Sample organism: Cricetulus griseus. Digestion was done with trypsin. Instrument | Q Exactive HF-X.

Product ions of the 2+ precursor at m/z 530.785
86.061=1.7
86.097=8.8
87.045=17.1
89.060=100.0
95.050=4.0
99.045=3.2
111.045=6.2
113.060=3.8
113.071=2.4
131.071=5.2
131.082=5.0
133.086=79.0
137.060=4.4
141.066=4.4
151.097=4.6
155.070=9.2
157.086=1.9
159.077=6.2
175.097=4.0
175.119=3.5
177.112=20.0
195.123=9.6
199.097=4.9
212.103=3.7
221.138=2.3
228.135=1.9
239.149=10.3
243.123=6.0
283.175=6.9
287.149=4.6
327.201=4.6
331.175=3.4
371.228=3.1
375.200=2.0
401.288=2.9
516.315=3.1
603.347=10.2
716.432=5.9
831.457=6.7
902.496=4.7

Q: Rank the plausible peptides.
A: GTAN[+0.9840]LSDIIR [0.99]

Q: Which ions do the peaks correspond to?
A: 86.097 imm L/I | 131.082 a2 | 141.066 b2-H2O | 159.077 b2 | 175.119 y1 | 212.103 b3-H2O | 401.288 y3 | 516.315 y4 | 603.347 y5 | 716.432 y6 | 831.457 y7 | 902.496 y8

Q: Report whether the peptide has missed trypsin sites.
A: No.

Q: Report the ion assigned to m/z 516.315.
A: The ion y4 accounts for m/z 516.315: the last 4 residues (DIIR), charge 1+.

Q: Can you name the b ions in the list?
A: b2.

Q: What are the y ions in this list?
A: y1, y3, y4, y5, y6, y7 and y8.